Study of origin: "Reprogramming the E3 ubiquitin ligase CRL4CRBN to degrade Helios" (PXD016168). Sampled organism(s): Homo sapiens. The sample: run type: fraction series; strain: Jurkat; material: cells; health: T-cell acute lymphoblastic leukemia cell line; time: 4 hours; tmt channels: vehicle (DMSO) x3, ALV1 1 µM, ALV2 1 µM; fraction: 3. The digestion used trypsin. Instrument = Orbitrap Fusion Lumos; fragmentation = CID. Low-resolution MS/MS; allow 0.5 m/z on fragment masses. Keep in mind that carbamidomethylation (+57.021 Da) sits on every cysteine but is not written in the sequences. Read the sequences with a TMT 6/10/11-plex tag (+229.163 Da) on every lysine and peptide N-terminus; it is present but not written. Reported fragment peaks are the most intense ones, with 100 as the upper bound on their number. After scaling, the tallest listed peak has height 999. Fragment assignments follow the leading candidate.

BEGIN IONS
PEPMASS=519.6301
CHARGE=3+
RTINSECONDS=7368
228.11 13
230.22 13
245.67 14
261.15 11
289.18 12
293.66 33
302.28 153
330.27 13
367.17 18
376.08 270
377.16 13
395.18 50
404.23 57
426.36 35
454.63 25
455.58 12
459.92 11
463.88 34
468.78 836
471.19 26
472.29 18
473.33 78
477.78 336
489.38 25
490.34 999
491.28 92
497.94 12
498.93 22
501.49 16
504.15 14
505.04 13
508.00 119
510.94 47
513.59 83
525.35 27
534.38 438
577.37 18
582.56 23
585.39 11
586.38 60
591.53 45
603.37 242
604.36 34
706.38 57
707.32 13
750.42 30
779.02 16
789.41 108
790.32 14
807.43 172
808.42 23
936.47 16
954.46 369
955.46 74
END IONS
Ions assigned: 490.34 y2 +NK, 603.37 y3 +I, 302.28 y3²⁺, 750.42 y4 +F, 426.36 y5²⁺ +T, 706.38 b4, 807.43 b5 +T, 404.23 b5²⁺, 954.46 b6 +F, 477.78 b6²⁺, 534.38 b7²⁺ +I, 473.33 y2-NH3, 586.38 y3-NH3, 789.41 b5-H2O, 395.18 b5-H2O²⁺, 468.78 b6-H2O²⁺, 525.35 b7-H2O²⁺, 376.08 y4²⁺ or y1, 513.59 parent-H2O³⁺, 491.28 y2 isotope, 604.36 y3 isotope, 707.32 b4 isotope, 790.32 b5-H2O isotope, 808.42 b5 isotope, 955.46 b6 isotope
Potential peptides:
* EAFETFINK (very strong, 99%)
Molecular formula: C67[13C]8H115N13[15N]2O20
Monoisotopic mass: 1555.8652 Da
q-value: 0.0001
Protein match: Cullin-4B (CUL4B, Q13620)
Residues: 546-554
Measured neutral mass: 1555.868 Da
Order not shown by the fragments: E1-E4, N8-K9